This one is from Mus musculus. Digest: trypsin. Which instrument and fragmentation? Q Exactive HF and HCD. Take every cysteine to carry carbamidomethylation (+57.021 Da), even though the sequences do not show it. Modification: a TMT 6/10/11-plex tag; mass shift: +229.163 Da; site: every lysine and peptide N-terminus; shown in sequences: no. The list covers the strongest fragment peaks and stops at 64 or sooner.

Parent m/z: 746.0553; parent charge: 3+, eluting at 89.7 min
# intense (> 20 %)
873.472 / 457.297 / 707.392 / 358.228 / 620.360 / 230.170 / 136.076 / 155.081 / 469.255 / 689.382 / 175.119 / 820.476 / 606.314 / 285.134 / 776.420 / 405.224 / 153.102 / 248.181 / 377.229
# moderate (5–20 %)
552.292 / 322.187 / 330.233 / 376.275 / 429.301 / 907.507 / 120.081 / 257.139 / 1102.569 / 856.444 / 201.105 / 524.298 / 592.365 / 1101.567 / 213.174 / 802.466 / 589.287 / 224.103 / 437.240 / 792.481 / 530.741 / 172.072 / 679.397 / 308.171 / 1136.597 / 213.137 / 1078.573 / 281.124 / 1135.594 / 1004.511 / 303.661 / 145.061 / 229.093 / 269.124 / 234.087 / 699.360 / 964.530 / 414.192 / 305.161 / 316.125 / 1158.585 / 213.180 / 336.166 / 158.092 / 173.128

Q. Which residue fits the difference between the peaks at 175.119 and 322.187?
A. The residue mass of phenylalanine (F) is 147.068, which matches the gap of 147.068.

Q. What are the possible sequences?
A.
1. QVYSLSGNGPMPGLHFFR | 99%

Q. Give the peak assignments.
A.
  175.119 y1 +R
  322.187 y2 +F
  469.255 y3 +F
  606.314 y4 +H
  303.661 y4^2
  776.420 y6 +GL
  873.472 y7 +P
  437.240 y7^2
  1004.511 y8 +M
  1101.567 y9 +P
  1158.585 y10 +G
  358.228 b1 +Q
  457.297 b2 +V
  620.360 b3 +Y
  707.392 b4 +S
  820.476 b5 +L
  907.507 b6 +S
  964.530 b7 +G
  1078.573 b8 +N
  1135.594 b9 +G
  158.092 y1-NH3
  305.161 y2-NH3
  589.287 y4-NH3
  856.444 y7-NH3
  689.382 b4-H2O
  802.466 b5-H2O
  330.233 a1
  429.301 a2
  592.365 a3
  679.397 a4
  792.481 a5
  145.061 internal-SG
  155.081 internal-GP
  172.072 internal-GN
  229.093 internal-GNG
  257.139 internal-HF-CO
  269.124 internal-NGP
  285.134 internal-HF
  308.171 internal-GLH
  316.125 internal-SGNG
  405.224 internal-PGLH
  552.292 internal-PGLHF
  699.360 internal-PGLHFF
  120.081 imm. F
  136.076 imm. Y
  230.170 tag ion
  1102.569 y9 iso1
  1136.597 b9 iso1

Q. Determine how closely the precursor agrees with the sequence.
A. From the calculated m/z, 746.0560, an error of -0.9 ppm follows.

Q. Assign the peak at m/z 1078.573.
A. That peak, m/z 1078.573, is b8: the first 8 residues (QVYSLSGN), charge 1+.